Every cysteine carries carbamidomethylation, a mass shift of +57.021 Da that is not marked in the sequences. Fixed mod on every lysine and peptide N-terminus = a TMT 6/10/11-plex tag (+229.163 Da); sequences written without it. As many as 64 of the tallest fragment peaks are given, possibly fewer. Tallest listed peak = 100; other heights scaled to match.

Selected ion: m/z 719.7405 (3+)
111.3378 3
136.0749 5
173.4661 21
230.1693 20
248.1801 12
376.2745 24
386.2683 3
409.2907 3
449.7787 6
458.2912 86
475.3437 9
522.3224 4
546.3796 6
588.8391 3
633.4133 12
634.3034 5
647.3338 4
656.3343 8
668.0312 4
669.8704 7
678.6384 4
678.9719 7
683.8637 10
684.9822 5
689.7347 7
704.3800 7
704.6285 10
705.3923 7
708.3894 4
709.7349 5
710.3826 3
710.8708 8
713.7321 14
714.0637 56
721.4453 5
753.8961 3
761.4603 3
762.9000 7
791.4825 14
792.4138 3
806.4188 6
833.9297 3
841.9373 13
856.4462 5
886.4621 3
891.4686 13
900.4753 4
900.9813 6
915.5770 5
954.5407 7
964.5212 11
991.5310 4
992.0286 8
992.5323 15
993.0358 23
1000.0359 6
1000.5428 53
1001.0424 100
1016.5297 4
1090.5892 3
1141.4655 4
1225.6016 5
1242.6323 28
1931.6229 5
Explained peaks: y1 +K (376.27) | y2 +V (475.34) | y3 +A (546.38) | y4 +S (633.41) | y6 +AS (791.48) | y7 +Y (954.54) | y9 +QC (1242.63) | y12²⁺ +KGD (886.46) | b1 +R (386.27) | b4 +KGD (915.58) | b4²⁺ (458.29) | b5²⁺ +Q (522.32) | b7²⁺ +CY (683.86) | b9²⁺ +AS (762.90) | b10²⁺ +S (806.42) | b11²⁺ +A (841.94) | b12²⁺ +V (891.47) | y9-NH3 (1225.60) | b4-NH3²⁺ (449.78) | b8-H2O²⁺ (710.38) | b8-NH3²⁺ (710.87) | b9-H2O²⁺ (753.90) | prec-H2O³⁺ (713.73) | prec-NH3³⁺ (714.06) | immonium Y (136.07) | whole tag (230.17)
Sequence: RKGDQCYASSAVK (firm)
Modifications: only the fixed ones; Theoretical neutral mass: 2156.1981 Da; Precursor error: +0.7 ppm; Cleavages seen: 9 of 12; Source protein: Plasma membrane ATPase (CTHT_0008510, G0S027); Protein positions: 237-249; Organism: Chaetomium thermophilum; Measured neutral mass: 2156.200 Da; Order taken from the database: K2-D4, A8-S9

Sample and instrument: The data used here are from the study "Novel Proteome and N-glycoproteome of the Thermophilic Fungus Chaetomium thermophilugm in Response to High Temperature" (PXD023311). Sample species: Thermochaetoides thermophila. Conditions of this sample: strain: CGMCC 3.17990; material: mycelium; medium: CCM medium; time: 3 days growth; temperature: 30, 50 and 55 °C mixed in one TMT set; fraction: 2. The peptides come from proteins digested with trypsin. These are HCD spectra acquired on Q Exactive Plus.